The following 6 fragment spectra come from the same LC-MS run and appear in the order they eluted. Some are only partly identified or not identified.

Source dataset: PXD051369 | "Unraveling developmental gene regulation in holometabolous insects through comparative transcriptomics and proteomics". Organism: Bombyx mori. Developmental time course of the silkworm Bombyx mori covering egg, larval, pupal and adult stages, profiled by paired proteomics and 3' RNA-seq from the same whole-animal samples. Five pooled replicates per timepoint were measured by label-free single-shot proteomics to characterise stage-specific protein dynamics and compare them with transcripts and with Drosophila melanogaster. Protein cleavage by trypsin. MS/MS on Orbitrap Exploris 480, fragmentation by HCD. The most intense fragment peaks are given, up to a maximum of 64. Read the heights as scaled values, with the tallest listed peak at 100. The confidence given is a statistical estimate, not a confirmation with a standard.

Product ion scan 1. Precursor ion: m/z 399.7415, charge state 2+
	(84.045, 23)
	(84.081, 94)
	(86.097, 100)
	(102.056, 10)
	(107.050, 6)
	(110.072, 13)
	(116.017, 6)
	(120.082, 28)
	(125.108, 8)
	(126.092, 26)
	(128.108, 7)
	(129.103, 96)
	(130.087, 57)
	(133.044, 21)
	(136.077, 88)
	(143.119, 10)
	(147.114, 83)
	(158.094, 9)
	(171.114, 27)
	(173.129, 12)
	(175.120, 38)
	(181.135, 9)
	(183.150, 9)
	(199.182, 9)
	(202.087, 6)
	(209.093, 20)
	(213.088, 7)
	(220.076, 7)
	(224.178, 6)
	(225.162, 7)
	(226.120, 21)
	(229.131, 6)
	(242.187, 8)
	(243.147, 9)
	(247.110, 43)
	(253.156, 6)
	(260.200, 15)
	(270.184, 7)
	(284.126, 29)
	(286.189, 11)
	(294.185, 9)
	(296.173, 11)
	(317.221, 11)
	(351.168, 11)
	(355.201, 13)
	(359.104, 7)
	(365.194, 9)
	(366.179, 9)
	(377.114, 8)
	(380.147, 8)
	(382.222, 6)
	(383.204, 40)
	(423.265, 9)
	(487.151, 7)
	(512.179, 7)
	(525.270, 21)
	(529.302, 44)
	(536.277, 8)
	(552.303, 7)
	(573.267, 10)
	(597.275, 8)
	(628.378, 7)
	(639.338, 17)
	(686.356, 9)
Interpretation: (+42.01)-KVPDAVK
Assignment confidence: moderate, 75%
Also possible: K(+42.01)VPDAVK, very weak, 10%
Explained peaks for the leading candidate:
129.103 y1-H2O
84.081 immonium K-NH3
147.114 y1
130.087 y1-NH3
529.302 y5
284.126 int PDA
171.114 b1
317.221 y3
143.119 a1
242.187 a2
536.277 b5-NH3
270.184 b2
253.156 b2-NH3

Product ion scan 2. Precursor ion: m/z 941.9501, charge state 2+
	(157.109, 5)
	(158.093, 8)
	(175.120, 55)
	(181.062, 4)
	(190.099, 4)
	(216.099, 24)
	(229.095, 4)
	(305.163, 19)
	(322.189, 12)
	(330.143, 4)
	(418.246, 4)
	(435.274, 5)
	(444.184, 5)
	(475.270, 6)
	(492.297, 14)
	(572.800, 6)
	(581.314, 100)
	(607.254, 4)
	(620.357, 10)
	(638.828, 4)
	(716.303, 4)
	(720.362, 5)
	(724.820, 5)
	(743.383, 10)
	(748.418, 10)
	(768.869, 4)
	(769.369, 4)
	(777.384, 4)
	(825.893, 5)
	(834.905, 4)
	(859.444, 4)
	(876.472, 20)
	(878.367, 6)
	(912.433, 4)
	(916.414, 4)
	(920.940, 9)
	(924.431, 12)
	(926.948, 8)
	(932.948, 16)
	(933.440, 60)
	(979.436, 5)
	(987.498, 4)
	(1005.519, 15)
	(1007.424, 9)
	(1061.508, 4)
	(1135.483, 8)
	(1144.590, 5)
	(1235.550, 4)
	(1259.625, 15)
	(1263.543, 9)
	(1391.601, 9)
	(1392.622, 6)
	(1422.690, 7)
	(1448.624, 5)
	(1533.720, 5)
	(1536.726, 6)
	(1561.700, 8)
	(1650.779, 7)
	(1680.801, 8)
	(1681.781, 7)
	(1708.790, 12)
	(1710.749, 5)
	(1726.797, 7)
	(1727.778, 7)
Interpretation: SQNNYDREQQQGLFR
Assignment confidence: very strong, 99%
Also possible: nothing close
Cleavages seen: 13 of 14
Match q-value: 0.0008
Explained peaks:
581.314 y9^2+
933.440 parent-NH3^2+
175.120 y1
216.099 b2
876.472 y7
305.163 y2-NH3
932.948 parent-H2O^2+
1005.519 y8
1259.625 y10-NH3
492.297 y4
1708.790 b14
322.189 y2
748.418 y6
620.357 y5
1391.601 b11
1263.543 b10
1007.424 b8
1561.700 b13
158.093 y1-NH3
1135.483 b9
1422.690 y11-NH3
1650.779 y13-NH3
572.800 y9-NH3^2+
1536.726 y12-NH3
475.270 y4-NH3
1448.624 b12
157.109 y1-H2O
724.820 b12^2+
720.362 y11^2+
1533.720 a13
1144.590 y9-NH3
444.184 b4
825.893 y13-NH3^2+
435.274 y3
979.436 a8
987.498 y8-H2O
769.369 y12-NH3^2+ iso1
777.384 y12^2+
330.143 b3
1235.550 a10
768.869 y12-NH3^2+
716.303 b12-NH3^2+
607.254 b5
229.095 int NN
638.828 y10^2+
859.444 y7-NH3
418.246 y3-NH3

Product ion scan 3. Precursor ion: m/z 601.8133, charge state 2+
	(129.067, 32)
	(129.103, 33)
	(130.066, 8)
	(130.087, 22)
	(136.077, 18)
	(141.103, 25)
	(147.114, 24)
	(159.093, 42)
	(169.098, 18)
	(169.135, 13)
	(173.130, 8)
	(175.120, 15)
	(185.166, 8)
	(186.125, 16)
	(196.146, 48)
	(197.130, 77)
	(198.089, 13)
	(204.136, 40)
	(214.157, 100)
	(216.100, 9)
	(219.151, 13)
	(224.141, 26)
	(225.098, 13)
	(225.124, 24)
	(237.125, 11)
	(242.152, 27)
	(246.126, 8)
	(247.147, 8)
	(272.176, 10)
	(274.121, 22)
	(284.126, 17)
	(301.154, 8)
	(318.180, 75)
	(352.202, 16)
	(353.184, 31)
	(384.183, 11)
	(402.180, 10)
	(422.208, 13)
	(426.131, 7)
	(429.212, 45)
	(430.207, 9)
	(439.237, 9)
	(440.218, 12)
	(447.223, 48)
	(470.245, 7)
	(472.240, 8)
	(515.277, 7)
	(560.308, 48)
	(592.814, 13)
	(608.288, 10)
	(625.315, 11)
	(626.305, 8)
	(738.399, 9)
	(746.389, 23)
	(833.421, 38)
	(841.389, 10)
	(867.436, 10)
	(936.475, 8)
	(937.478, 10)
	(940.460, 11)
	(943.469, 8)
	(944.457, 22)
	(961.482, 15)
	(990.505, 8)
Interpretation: QIQSWIENK(+57.02)
Assignment confidence: weak, 60%
Also possible: nothing close
Explained peaks:
214.157 a2
318.180 y2
560.308 y4
447.223 y3
429.212 y3-H2O
159.093 immonium W
204.136 y1
833.421 y6
353.184 b3-NH3
242.152 b2
224.141 b2-H2O
225.124 b2-NH3
746.389 y5
944.457 y7-NH3
274.121 int SW
186.125 y1-H2O
352.202 b3-H2O
961.482 y7
592.814 parent-H2O^2+
198.089 int QS-H2O
440.218 b4-NH3
625.315 b5-H2O
402.180 int QSW
867.436 b7-H2O
216.100 int QS
439.237 b4-H2O
738.399 b6-H2O
301.154 y2-NH3
246.126 int SW-CO
943.469 y7-H2O
472.240 y7-H2O^2+

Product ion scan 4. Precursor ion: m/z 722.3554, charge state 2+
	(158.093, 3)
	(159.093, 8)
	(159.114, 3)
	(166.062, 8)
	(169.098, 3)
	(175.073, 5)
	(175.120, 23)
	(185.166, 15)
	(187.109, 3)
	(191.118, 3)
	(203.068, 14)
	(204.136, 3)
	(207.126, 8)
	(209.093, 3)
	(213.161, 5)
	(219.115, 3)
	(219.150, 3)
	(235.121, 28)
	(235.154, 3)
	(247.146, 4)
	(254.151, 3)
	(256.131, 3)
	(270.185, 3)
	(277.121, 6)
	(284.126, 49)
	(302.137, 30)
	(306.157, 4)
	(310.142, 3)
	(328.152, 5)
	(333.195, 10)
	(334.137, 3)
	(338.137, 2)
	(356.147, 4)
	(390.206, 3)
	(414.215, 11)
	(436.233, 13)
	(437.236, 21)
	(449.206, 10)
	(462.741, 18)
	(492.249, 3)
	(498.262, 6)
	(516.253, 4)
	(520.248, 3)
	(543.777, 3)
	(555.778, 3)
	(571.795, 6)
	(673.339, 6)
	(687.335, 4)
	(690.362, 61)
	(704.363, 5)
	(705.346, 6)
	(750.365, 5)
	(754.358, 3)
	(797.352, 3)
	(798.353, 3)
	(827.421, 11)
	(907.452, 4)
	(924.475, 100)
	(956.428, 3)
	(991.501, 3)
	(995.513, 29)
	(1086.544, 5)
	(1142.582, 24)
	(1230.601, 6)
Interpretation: DSVFAPHPK(+27.99)FDR
Assignment confidence: strong, 90%
Also possible: nothing close
Cleavages seen: 7 of 11
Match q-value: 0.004
Explained peaks:
924.475 y7
690.362 y5
284.126 b3-H2O
302.137 b3
995.513 y8
235.121 int PH
1142.582 y9
175.120 y1
462.741 y7^2+
203.068 b2
414.215 y6^2+
827.421 y6
449.206 b4
207.126 int PH-CO
498.262 y8^2+
571.795 y9^2+
673.339 y5-NH3
175.073 a2
750.365 int PHPK(+27.99)FD
247.146 int VF
516.253 int PK(+27.99)FD
907.452 y7-NH3
306.157 int APH
219.115 int FA
169.098 int AP
254.151 int PK(+27.99)
187.109 int SV
158.093 y1-NH3
219.150 int VF-CO
191.118 int FA-CO
492.249 a5
159.114 int SV-CO
520.248 b5
754.358 b7

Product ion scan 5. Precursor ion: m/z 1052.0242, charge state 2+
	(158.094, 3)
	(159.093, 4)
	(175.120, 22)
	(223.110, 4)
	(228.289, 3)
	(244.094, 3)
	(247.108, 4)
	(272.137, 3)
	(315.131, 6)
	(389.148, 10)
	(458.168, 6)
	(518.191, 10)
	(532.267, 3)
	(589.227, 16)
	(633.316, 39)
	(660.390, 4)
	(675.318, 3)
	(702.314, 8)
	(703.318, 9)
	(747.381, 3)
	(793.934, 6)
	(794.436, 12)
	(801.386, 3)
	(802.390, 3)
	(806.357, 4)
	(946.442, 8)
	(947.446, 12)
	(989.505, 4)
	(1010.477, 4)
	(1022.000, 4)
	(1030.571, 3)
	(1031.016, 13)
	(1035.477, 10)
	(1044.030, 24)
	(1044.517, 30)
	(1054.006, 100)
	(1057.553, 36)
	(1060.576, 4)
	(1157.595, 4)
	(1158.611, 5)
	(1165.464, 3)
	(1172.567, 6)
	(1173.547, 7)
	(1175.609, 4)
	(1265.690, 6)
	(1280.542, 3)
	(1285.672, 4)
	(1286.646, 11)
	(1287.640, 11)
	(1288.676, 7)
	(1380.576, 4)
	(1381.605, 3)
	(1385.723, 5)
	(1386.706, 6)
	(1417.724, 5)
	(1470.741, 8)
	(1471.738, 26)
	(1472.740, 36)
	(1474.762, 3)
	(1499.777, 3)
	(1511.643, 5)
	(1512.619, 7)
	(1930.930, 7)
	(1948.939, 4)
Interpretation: (-18.01)-EYNEALVLSRPTDTWGNR
Assignment confidence: moderate, 75%
Also possible: nothing close
Explained peaks:
633.316 y5
175.120 y1
589.227 b5
518.191 b4
389.148 b3
702.314 b6
946.442 y8
1470.741 b13
1172.567 y10-NH3
315.131 int NEA
1157.595 b10
247.108 a2
159.093 immonium W
272.137 y2-NH3
158.094 y1-NH3
532.267 y4
801.386 b7

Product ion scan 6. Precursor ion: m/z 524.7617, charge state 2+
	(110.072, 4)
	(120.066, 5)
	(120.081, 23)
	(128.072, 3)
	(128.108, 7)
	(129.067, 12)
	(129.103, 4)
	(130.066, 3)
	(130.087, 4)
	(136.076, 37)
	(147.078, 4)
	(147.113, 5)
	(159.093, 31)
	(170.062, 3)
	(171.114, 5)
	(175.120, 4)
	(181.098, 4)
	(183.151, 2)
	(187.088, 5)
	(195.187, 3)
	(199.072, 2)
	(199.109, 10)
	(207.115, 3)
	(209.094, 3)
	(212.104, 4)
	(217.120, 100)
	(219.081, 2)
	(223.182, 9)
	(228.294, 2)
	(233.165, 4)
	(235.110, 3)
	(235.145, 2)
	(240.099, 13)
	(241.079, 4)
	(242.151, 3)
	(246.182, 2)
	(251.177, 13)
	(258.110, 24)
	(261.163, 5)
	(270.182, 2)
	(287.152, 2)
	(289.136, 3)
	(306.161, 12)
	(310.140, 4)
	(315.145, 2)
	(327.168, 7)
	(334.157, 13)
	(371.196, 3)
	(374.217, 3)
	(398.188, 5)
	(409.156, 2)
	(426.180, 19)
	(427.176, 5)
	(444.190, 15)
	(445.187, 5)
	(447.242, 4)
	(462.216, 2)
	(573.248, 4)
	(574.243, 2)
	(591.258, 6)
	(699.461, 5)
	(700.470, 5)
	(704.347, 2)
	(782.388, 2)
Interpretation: EQWFLQPT
Assignment confidence: very strong, 99%
Also possible: nothing close
Cleavages seen: 6 of 7
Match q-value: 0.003
Explained peaks:
217.120 y2
159.093 immonium W
258.110 b2
120.081 immonium F
426.180 b3-H2O
444.190 b3
240.099 b2-H2O
334.157 int WF
306.161 int WF-CO
199.109 y2-H2O
327.168 y3-H2O
591.258 b4
120.066 y1
261.163 int FL
573.248 b4-H2O
233.165 int FL-CO
447.242 int WFL
242.151 int LQ
315.145 int QW
287.152 int QW-CO
704.347 b5
462.216 int QWF